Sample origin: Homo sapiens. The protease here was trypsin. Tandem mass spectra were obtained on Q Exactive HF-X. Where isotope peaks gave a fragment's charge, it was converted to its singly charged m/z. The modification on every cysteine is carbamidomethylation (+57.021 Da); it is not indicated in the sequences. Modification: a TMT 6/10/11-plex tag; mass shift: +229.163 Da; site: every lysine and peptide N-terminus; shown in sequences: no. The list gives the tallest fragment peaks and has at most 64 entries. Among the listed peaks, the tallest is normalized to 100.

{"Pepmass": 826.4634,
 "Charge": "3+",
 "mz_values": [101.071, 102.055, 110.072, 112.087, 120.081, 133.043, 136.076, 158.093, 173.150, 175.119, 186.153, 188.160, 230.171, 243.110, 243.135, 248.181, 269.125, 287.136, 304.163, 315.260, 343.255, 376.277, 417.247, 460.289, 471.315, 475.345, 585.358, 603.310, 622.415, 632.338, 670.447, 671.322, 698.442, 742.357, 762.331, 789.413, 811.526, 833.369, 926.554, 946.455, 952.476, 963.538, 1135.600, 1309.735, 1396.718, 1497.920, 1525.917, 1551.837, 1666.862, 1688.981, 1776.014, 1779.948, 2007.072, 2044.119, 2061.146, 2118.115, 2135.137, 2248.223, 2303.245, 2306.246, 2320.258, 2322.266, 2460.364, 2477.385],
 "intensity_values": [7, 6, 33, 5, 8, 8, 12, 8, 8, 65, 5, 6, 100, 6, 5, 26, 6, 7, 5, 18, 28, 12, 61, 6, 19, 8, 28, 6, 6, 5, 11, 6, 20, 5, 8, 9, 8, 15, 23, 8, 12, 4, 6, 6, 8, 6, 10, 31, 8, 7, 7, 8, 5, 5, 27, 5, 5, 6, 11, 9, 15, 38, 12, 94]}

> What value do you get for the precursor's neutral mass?
The expression (m/z − 1.00728) × 3 evaluates to 2476.368 Da.

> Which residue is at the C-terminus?
Residue: arginine (R).

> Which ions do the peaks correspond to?
230.17  tag ion
2477.39  parent
175.12  y1
417.25  y3
1551.84  y11
343.26  b1
585.36  b3
2061.15  b14
926.55  b6
698.44  b4
471.32  b2
315.26  a1
136.08  Imm-Y
952.48  y8
670.45  a4
1525.92  b9
789.41  y7
158.09  y1-NH3
811.53  b5
1779.95  y13
1666.86  y12
101.07  Imm-Q
1776.01  b11
287.14  y2-NH3
1688.98  b10
243.11  QN internal
1497.92  a9
1309.74  y9
603.31  y5
102.06  Imm-E
304.16  y2
2044.12  b14-NH3
243.14  IE internal
2118.12  y16-NH3
2135.14  y16
2007.07  y15
112.09  Imm-R-NH3

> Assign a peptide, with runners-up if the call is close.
{"LQNIIDNQKYSVADIER": "99%"}

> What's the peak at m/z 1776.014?
Ion: b11. m/z: 1776.014. Corresponds to the first 11 residues (LQNIIDNQKYS), charge 1+.

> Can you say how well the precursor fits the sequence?
Compared with the calculated m/z (826.4637), the error amounts to -0.3 ppm.

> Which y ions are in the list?
y1, y2, y3, y5, y7, y8, y9, y11, y12, y13, y15 and y16.